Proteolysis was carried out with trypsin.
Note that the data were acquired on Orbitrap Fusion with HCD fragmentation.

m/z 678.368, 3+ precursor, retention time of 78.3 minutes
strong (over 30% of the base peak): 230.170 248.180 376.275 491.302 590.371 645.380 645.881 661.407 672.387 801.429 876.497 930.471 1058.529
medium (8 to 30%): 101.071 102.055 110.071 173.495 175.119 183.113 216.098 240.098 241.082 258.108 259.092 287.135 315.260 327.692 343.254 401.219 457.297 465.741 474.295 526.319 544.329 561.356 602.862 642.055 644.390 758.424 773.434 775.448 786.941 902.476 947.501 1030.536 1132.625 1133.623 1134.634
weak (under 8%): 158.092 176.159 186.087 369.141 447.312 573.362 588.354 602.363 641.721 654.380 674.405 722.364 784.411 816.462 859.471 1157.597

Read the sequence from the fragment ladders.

The precursor at m/z 678.368 with charge 3+ has a neutral mass of 2032.082 Da.

y series, C-terminal residue first, counted from water plus a proton (19.018):
y1 376.275: +357.257 = K(+229.16)
y2 491.302: +115.027 = D
y3 590.371: +99.069 = V
y4 661.407: +71.036 = A
y5 775.448: +114.041 = N
y6 876.497: +101.049 = T
Subtract the last y ion from the whole peptide (MH+): 1156.59 = a stretch of undetermined residues

For the b series, read from the N-terminus and start from a proton (1.007):
b1 343.254: +342.247 = L/I with the terminal +229.16
b? 457.297: +114.043 = possibly N, or G + G
b? 544.329: +87.032 = S
b? 672.387: +128.058 = Q
b? 801.429: +129.042 = E
b? 930.471: +129.042 = E
b? 1058.529: +128.058 = Q
b? 1157.597: +99.068 = V

Together the steps give [TMT6plex]-L(114.043 Da)SQEEQVTNAVDK[TMT6plex], with each open stretch written as its mass. Mass does not tell L from I, so L stands for either.

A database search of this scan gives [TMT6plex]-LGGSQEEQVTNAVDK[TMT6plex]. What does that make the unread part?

GG weighs 114.043, for the gap of 114.043.
Its calculated mass is 2032.084 Da, and the precursor gives 2032.082.

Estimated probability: 99%
Assigned peaks:
101.07: immonium Q
102.06: immonium E
158.09: int(NA-28)
186.09: int(NA)
216.10: int(SQ)
230.17: tag ion
240.10: int(QE-18)
241.08: int(EE-18)
258.11: int(QE)
259.09: int(EE)
287.14: int(TNA)
315.26: a1
343.25: b1
376.28: y1
457.30: b3
491.30: y2
526.32: b4-18
544.33: b4
590.37: y3
644.39: a5
654.38: b5-18
661.41: y4
672.39: b5
758.42: y5-17
773.43: a6
775.45: y5
801.43: b6
859.47: y6-17
876.50: y6
902.48: a7
930.47: b7
1030.54: a8
1058.53: b8
1157.60: b9